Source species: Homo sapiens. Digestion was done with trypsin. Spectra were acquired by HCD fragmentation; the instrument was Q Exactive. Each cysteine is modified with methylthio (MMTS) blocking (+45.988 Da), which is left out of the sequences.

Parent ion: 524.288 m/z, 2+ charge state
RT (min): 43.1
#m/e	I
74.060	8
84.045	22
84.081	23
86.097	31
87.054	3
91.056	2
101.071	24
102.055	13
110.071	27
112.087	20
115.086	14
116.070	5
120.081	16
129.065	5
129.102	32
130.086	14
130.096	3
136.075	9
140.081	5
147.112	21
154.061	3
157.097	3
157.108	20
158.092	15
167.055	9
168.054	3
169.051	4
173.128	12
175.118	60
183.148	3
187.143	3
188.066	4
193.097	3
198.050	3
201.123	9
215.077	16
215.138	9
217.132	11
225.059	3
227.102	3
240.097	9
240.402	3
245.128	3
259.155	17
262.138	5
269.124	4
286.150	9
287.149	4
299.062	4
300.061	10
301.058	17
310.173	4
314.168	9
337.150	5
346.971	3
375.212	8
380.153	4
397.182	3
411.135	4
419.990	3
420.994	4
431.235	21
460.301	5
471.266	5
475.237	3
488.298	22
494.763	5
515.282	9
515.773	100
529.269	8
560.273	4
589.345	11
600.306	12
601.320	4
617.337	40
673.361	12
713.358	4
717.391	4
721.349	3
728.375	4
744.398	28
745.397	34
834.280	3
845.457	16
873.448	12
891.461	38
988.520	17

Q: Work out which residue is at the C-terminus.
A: The residue is arginine (R).

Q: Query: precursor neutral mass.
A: Result 1046.561 Da; calc: (m/z − 1.00728) × 2.

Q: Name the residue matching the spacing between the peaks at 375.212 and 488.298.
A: Peak-to-peak difference 113.086; matches leucine or isoleucine (L/I), residue mass 113.084.

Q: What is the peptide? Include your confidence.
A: RFALEQQR
Estimated probability: 99%
Other candidates: -

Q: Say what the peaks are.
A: {"175.12": "y1", "431.24": "y3", "560.27": "y4", "673.36": "y5", "744.40": "y6", "891.46": "y7", "375.21": "b3", "488.30": "b4", "617.34": "b5", "745.40": "b6", "873.45": "b7", "157.11": "y1-H2O", "158.09": "y1-NH3", "286.15": "y2-NH3", "287.15": "b2-NH3", "471.27": "b4-NH3", "600.31": "b5-NH3", "728.38": "b6-NH3", "460.30": "a4", "589.35": "a5", "845.46": "a7", "515.28": "p-H2O^2", "515.77": "p-NH3^2", "314.17": "ALE internal", "84.05": "Imm-E-H2O", "86.10": "Imm-L/I", "101.07": "Imm-Q", "102.06": "Imm-E", "112.09": "Imm-R-NH3", "120.08": "Imm-F"}

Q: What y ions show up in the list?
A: y1, y3, y4, y5, y6 and y7.

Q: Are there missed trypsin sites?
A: 1; cleavage was missed after R1.

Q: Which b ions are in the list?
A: b3, b4, b5, b6 and b7.